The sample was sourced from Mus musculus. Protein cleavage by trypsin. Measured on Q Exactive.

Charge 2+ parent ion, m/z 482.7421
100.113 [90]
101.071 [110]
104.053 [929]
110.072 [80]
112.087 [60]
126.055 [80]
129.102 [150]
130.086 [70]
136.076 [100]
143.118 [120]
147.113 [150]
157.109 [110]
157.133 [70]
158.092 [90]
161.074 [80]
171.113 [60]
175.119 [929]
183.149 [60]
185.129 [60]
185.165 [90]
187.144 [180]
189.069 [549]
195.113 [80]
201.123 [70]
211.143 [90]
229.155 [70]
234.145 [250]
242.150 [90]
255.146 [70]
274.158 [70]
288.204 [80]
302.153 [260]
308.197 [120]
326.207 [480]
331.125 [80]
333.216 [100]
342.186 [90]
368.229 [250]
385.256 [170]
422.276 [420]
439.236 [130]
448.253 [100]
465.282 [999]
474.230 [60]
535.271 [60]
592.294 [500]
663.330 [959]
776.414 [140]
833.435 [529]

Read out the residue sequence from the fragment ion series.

Since the precursor at m/z 482.7421 has charge 2+, its neutral mass is 963.470 Da.

y series, reading in from the C-terminus, initial value water plus a proton (19.018):
y1 147.113: +128.095 = K
y2 234.145: +87.032 = S
y3 333.216: +99.071 = V
y5 535.271: +202.055 = perhaps D + S (order unknown)
y6 592.294: +57.023 = G
y7 663.330: +71.036 = A
y8 776.414: +113.084 = L/I
y9 833.435: +57.021 = G
Whole peptide (MH+) minus the last y ion: 131.04 = M

From the N-terminus, the b series, with one proton (1.007) as its origin:
b2 189.069: +188.062 = perhaps G + M, or S + T (order unknown)
b3 302.153: +113.084 = L/I

What the steps support is MGLAG<gap 202.055>VSK; they leave the rest open. Each L may be isoleucine.

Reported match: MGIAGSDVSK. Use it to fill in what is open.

SD weighs 202.059, for the gap of 202.055.
Whole peptide: calculated 963.470 Da, measured 963.470.

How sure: 0.99
Marked peaks: 104.05 = imm M, 129.10 = y1-H2O, 130.09 = y1-NH3, 143.12 = internal-GI-CO, 147.11 = y1, 157.13 = internal-IA-CO, 161.07 = a2, 171.11 = internal-GI, 185.13 = internal-IA, 189.07 = b2, 234.15 = y2, 242.15 = internal-GIA, 274.16 = a3, 302.15 = b3, 331.13 = internal-AGSD, 333.22 = y3, 474.23 = parent-NH3²⁺, 535.27 = y5, 592.29 = y6, 663.33 = y7, 776.41 = y8, 833.44 = y9